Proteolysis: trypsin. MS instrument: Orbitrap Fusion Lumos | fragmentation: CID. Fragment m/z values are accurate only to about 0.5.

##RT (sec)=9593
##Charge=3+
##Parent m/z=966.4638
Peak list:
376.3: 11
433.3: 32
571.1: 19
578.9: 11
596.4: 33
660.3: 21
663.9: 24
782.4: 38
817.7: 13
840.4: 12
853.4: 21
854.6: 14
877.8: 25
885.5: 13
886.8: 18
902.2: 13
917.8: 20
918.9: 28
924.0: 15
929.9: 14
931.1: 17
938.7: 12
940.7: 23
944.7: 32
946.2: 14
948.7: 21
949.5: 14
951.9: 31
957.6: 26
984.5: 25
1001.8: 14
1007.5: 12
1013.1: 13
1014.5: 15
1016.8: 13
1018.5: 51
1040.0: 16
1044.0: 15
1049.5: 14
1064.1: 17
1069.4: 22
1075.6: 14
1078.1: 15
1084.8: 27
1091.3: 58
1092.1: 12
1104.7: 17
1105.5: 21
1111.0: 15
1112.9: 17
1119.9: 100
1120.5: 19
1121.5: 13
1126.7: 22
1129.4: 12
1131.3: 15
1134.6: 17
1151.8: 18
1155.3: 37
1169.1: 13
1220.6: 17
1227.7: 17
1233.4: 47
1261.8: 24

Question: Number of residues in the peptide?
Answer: A total of 25 residues.

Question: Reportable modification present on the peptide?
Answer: Yes, the peptide bears acetylation on the N-terminus and a TMT 6/10/11-plex tag on K25.

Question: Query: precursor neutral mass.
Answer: 2896.370 Da, found by subtracting 1.00728 from the m/z and multiplying the difference by 3.

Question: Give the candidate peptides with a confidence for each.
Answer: (ac)-SWESGAGPGLGSQGMDLVWSAWYGK(tmt)
ID confidence: 0.99

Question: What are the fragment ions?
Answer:
376.3	y1
433.3	y2
571.1	b5-H2O
596.4	y3
660.3	b6
782.4	y4
853.4	y5 or b9-H2O
885.5	y13 2+
940.7	y6
957.6	y15 2+
984.5	b10
1091.3	y18 2+
1119.9	y19 2+
1126.7	y7
1151.8	b22 2+
1155.3	y20 2+
1233.4	b23 2+
1261.8	b24 2+

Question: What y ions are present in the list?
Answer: y1, y2, y3, y4, y6, y7, y13, y15, y18, y19 and y20.